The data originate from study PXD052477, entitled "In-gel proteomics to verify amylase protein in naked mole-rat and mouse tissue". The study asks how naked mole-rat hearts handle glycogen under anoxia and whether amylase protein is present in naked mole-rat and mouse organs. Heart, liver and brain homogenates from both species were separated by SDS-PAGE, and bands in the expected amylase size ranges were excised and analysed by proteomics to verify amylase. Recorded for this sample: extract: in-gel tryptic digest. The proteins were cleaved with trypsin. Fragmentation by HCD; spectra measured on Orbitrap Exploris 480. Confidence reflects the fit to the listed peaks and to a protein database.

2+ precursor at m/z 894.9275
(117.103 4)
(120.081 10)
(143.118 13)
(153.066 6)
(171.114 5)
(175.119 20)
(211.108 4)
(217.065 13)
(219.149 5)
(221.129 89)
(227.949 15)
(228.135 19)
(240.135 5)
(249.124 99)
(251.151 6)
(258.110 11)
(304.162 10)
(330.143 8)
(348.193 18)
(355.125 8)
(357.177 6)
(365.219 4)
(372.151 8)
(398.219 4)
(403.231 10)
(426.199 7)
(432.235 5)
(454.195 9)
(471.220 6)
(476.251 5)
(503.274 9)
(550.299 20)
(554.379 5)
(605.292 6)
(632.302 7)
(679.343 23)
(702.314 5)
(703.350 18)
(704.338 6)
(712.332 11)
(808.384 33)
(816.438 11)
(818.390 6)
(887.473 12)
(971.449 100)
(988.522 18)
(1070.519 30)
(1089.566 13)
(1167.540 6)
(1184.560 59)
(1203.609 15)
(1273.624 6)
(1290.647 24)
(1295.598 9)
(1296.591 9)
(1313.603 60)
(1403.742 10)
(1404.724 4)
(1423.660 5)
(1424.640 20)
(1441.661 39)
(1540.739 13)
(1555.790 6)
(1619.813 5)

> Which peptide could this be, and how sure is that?
TFVQENVYEEFVER [very strong, 99%]

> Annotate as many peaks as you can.
971.449 = y_7; 249.124 = b_2; 221.129 = a_2; 1313.603 = y_10; 1184.560 = y_9; 1441.661 = y_11; 808.384 = y_6; 1070.519 = y_8; 679.343 = y_5; 175.119 = y_1; 550.299 = y_4; 1424.640 = y_11-NH3; 228.135 = internal VQ; 348.193 = b_3; 1540.739 = y_12; 712.332 = y_11-H2O++; 258.110 = internal QE; 403.231 = y_3; 120.081 = Imm-F; 304.162 = y_2; 1296.591 = y_10-H2O isotope; 1295.598 = y_10-H2O; 372.151 = internal QEN; 357.177 = internal VQE; 471.220 = internal VQEN; 1167.540 = y_9-NH3; 605.292 = b_5; 476.251 = b_4; 1423.660 = y_11-H2O; 702.314 = b_6-NH3

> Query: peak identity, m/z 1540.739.
Ion y_12 is the peak at m/z 1540.739: the last 12 residues (VQENVYEEFVER), charge 1+.

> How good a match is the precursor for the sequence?
The theoretical m/z is 894.9256, which gives an error of +2.1 ppm.

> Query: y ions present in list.
y1, y2, y3, y4, y5, y6, y7, y8, y9, y10, y11 and y12.